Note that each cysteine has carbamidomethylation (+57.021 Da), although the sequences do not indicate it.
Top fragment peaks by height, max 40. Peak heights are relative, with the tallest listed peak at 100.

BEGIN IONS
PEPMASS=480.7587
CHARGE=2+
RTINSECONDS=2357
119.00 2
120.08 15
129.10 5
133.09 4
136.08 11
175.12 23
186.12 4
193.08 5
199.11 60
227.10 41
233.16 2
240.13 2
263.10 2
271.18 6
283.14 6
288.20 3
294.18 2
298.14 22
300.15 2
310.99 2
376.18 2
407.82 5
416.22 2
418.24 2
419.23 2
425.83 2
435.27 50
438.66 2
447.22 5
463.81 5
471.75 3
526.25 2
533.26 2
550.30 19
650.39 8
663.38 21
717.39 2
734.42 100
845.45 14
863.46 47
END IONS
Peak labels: y6 = 734.42, a2 = 199.11, y3 = 435.27, y7 = 863.46, b2 = 227.10, y1 = 175.12, b3 = 298.14, y5 = 663.38, y4 = 550.30, immonium F = 120.08, y7-H2O = 845.45, y2-NH3 = 271.18, int ALDF = 447.22, y2 = 288.20, int LDF = 376.18, int ALD = 300.15, y6-NH3 = 717.39, y3-NH3 = 418.24, int DF = 263.10, b5 = 526.25, y4-NH3 = 533.26
Peptide: PEALDFIR
Probability correct: 0.99
PTMs: none
Chemical formula: C44H69N11O13
Calculated monoisotopic mass: 959.5076 Da
Error: -5.0 ppm
Explained intensity: 86%
Protein: Rho GTPase-activating protein 36 (ARHGAP36, Q6ZRI8)
Protein positions: 445-452
Precursor neutral mass: 959.503 Da
Order not shown by the fragments: none

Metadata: Origin (species): Homo sapiens. The data were collected using HCD fragmentation.